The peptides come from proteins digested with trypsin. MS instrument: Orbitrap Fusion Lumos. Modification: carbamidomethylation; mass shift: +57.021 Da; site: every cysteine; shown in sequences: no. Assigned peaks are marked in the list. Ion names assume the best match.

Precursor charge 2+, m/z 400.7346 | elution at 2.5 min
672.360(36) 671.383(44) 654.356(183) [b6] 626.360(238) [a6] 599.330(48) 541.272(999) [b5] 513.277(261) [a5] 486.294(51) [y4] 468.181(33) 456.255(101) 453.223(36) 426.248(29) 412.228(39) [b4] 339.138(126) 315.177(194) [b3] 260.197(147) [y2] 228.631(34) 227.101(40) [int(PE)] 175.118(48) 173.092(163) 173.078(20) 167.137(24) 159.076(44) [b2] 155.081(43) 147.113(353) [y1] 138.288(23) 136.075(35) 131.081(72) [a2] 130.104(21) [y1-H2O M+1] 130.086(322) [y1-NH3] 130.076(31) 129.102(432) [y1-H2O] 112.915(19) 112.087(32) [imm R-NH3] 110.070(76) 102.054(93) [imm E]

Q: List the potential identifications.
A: SARPELK
Estimated confidence: 95%
Competing matches: none close

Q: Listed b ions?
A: b2, b3, b4, b5 and b6.